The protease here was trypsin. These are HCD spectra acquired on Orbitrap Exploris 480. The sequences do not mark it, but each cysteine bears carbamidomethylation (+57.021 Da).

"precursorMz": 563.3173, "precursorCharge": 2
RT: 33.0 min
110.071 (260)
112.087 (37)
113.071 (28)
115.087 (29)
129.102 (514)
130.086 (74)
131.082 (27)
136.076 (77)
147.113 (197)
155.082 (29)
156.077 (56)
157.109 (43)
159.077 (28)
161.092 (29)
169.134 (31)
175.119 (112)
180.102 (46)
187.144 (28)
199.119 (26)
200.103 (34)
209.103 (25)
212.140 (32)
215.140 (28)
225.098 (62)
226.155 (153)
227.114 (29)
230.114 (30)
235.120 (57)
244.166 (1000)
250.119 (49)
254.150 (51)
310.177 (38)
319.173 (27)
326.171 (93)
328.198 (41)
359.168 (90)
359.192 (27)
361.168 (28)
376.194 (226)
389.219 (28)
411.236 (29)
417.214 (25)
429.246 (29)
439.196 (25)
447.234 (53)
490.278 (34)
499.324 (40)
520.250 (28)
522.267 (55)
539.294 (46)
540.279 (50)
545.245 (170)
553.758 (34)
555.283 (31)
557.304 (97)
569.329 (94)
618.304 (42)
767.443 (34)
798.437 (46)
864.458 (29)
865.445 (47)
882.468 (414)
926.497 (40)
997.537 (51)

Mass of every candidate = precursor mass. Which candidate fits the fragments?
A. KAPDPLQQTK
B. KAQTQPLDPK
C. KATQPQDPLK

(B)

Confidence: 0.99
Peak assignments:
y(1)-H2O+: 129.102
y(1)-NH3+: 130.086
y(1)+: 147.113
internal AQ: 200.103
y(2)-H2O+: 226.155
internal QT: 230.114
y(2)+: 244.166
b(6)-NH3++: 319.173
internal PLD: 326.171
b(3)+: 328.198
y(3)+: 359.192
b(4)-H2O+: 411.236
b(4)+: 429.246
b(5)-H2O+: 539.294
b(5)-NH3+: 540.279
b(5)+: 557.304
y(5)+: 569.329
b(7)+: 767.443
y(7)+: 798.437
b(8)-H2O+: 864.458
b(8)-NH3+: 865.445
b(8)+: 882.468
y(8)+: 926.497
y(9)+: 997.537